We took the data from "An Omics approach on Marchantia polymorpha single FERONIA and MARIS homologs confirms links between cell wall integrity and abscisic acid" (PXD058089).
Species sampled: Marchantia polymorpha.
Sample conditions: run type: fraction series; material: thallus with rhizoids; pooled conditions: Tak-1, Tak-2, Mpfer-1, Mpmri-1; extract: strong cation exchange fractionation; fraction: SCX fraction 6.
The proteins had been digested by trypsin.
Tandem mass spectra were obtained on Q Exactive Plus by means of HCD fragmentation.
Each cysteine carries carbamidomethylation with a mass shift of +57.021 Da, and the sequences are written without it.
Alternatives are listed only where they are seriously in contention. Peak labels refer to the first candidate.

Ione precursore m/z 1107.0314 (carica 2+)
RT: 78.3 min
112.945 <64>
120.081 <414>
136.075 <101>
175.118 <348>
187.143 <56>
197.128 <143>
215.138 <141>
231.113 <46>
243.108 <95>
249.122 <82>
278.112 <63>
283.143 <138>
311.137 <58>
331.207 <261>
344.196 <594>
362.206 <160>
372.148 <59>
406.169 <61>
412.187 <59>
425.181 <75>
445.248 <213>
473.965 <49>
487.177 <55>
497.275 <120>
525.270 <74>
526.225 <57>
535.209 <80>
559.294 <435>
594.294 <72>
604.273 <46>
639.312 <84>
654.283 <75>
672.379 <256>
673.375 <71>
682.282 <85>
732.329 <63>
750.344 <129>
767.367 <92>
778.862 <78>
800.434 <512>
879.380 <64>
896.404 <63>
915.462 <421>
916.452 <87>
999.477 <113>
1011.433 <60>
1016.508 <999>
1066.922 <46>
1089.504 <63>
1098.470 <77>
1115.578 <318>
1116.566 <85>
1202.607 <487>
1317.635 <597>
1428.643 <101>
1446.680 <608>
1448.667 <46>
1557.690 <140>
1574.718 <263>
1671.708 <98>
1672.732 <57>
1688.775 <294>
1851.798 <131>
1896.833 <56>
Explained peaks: y1 +R 175.118 | y3 +GV 331.207 | y4 +N 445.248 | y5 +N 559.294 | y6 +L 672.379 | y7 +Q 800.434 | y8 +D 915.462 | y9 +T 1016.508 | y10 +V 1115.578 | y11 +S 1202.607 | y12 +D 1317.635 | y13 +E 1446.680 | y15 +NQ 1688.775 | b2 +IT 215.138 | b3 +F 362.206 | b4 +Y 525.270 | b5 +N 639.312 | b6 +Q 767.367 | b7 +E 896.404 | b8 +D 1011.433 | b9 +S 1098.470 | y9-17 999.477 | y14-18^2 778.862 | b2-18 197.128 | b3-18 344.196 | b6-17 750.344 | b7-17 879.380 | a2 187.143 | a4 497.275 | TF-18 internal 231.113 | NQ internal 243.108 | TF internal 249.122 | YN internal 278.112 | FY-28 internal 283.143 | FY internal 311.137 | NQE internal 372.148 | YNQ internal 406.169 | TFY internal 412.187 | FYN internal 425.181 | NQED internal 487.177 | TFYN internal 526.225 | YNQE internal 535.209 | immonium F 120.081 | immonium Y 136.075
Peptide call: ITFYNQEDSVTDQLNNGVR - high
Formula: C94H145N27O35
Theoretical neutral mass: 2212.0396 Da
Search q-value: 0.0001